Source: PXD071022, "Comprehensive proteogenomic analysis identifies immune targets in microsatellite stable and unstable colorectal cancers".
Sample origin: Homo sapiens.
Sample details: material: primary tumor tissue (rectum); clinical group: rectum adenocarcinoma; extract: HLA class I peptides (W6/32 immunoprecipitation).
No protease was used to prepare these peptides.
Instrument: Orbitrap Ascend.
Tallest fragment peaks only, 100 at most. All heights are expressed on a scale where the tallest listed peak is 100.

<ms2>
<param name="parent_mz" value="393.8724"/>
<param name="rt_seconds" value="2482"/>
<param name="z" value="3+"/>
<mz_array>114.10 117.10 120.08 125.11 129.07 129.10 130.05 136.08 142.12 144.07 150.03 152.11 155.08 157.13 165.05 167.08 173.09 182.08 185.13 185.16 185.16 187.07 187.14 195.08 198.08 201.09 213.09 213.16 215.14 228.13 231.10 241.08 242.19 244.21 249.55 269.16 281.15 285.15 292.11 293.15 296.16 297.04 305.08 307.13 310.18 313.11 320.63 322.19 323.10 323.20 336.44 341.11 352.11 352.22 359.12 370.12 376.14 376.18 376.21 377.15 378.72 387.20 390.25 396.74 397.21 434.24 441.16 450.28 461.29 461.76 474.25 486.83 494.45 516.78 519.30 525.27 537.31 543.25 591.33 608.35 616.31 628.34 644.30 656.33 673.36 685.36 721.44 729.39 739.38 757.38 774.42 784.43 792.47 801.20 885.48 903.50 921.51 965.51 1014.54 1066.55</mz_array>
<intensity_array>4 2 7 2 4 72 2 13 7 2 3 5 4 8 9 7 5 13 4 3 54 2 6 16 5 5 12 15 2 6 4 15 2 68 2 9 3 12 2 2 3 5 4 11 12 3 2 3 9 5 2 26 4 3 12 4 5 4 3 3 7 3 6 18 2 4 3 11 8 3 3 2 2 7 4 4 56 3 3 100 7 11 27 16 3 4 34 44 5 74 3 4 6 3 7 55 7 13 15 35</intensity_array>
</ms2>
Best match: EEEALASKRF
How sure: high
Monoisotopic mass: 1178.5932 Da; Precursor error: +1.9 ppm; Bond coverage: 7 of 9; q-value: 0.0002; Protein: Smoothelin (SMTN, P53814); Location: 45-54; Neutral mass: 1178.595 Da
Fragment matches: {"608.35": "y5", "537.31": "y4", "903.50": "y8-H2O", "721.44": "y6", "396.74": "y7(2+)", "241.08": "b2-H2O", "450.28": "y3", "269.16": "y4(2+)", "921.51": "y8", "120.08": "Imm-F", "516.78": "y9-H2O(2+)", "792.47": "y7", "370.12": "b3-H2O", "231.10": "a2", "519.30": "y4-H2O", "591.33": "y5-NH3", "322.19": "y2", "441.16": "b4-H2O", "352.22": "y6-H2O(2+)"}